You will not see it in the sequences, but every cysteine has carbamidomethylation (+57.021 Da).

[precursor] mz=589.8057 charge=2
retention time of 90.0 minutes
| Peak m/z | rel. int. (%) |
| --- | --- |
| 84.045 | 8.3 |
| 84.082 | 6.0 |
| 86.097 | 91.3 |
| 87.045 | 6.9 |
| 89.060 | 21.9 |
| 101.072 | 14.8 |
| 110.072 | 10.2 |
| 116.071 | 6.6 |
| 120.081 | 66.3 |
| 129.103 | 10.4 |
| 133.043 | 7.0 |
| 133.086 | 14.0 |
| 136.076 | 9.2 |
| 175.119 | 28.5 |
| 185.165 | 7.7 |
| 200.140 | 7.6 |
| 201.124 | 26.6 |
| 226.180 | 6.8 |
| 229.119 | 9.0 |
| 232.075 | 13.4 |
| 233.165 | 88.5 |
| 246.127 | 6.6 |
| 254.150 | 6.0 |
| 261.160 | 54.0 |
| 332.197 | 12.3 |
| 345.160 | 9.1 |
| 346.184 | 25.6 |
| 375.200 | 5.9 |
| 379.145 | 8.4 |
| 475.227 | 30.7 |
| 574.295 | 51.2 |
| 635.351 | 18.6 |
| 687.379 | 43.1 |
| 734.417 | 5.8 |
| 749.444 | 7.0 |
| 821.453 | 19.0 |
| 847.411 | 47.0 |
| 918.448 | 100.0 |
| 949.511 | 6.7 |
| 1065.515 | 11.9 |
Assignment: LFACLVEGNR, 99%
Modified residues: only the fixed ones
Calculated mass: 1177.5914 Da
Share of listed intensity explained: 79%
Bond coverage: 8 of 9
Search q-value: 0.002
Protein: Nitroreductase (NITINOP_0163, A0A0S4KL71)
Location: 69-78
Taxon: Candidatus Nitrospira
Order taken from the database: G8-N9
Peak labels: 84.045 = imm(E-H2O), 86.097 = imm(L/I), 120.081 = imm(F), 133.043 = imm(C(cam)), 175.119 = y1, 201.124 = internal VE-CO, 229.119 = internal VE, 232.075 = internal AC, 233.165 = a2, 261.160 = b2, 332.197 = b3, 345.160 = internal ACL, 346.184 = y3, 379.145 = internal FAC, 475.227 = y4, 574.295 = y5, 687.379 = y6, 847.411 = y7, 918.448 = y8, 1065.515 = y9

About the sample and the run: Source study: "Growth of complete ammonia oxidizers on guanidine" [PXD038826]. Sample source (organism): Candidatus Nitrospira inopinata. Proteolysis was carried out with trypsin. Acquired on Q Exactive HF with HCD.